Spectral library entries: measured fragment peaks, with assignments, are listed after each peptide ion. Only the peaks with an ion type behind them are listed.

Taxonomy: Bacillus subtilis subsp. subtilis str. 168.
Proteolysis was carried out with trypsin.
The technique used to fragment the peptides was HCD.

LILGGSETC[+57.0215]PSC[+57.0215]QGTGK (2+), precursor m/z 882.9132
129.10 <314> <y_1-H2O+>
171.11 <95> <LG internal>
186.12 <105> <y_2-H2O+>
199.18 <986> <a_2+>
204.13 <55> <y_2+>
227.17 <627> <b_2+>
362.20 <96> <y_4+>
397.28 <48> <b_4+>
650.29 <95> <y_6+>
737.33 <68> <y_7+>
834.37 <999> <y_8+>
994.40 <317> <y_9+>
1095.46 <99> <y_10+>
1425.54 <206> <y_14+>
1538.63 <103> <y_15+>
Est. probability: 0.99

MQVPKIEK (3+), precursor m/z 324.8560
101.07 <107> <Imm-Q>
102.05 <29> <Imm-E>
104.05 <739> <Imm-M>
129.10 <999> <y_1-H2O+>
130.09 <272> <y_1-NH3+>
147.11 <270> <y_1+>
243.08 <50> <b_2-NH3+>
258.14 <290> <y_2-H2O+>
260.11 <145> <b_2+>
276.15 <217> <y_2+>
298.69 <52> <y_5-H2O++>
307.70 <345> <y_5++>
339.24 <262> <PKI internal>
357.23 <31> <y_6++>
359.17 <29> <b_3+>
371.23 <56> <y_3-H2O+>
389.24 <362> <y_3+>
412.25 <53> <y_7-H2O++>
412.75 <79> <y_7-NH3++>
468.28 <178> <PKIE internal>
517.33 <201> <y_4+>
596.37 <66> <y_5-H2O+>
614.38 <676> <y_5+>
Est. probability: 0.99